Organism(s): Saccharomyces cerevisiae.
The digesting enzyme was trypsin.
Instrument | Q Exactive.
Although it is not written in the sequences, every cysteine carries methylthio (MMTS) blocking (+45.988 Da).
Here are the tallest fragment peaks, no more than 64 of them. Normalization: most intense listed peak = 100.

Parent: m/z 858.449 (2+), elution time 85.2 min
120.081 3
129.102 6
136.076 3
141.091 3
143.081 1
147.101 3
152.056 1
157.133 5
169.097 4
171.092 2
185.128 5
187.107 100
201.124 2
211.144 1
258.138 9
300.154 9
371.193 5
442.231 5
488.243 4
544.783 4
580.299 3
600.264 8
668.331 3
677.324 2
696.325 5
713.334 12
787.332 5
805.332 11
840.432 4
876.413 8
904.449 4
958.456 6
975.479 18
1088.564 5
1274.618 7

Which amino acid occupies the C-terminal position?
It is alanine (A).

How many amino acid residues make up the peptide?
Length: 17 residues.

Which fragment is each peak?
136.076 Imm-Y; 143.081 int(AA); 157.133 a2; 169.097 y2-H2O; 185.128 b2; 187.107 y2; 300.154 int(ADI); 371.193 int(ADLA); 600.264 b6; 696.325 b7-NH3; 713.334 b7; 876.413 b8; 958.456 b9-NH3; 975.479 b9; 1088.564 b10; 1274.618 b12

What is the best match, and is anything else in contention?
1. ALNDADIYVIADLAAPA [0.99]

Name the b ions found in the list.
b2, b6, b7, b8, b9, b10 and b12.

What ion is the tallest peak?
The ion observed at m/z 187.107 is y2. It represents the last 2 residues (PA), charge 1+.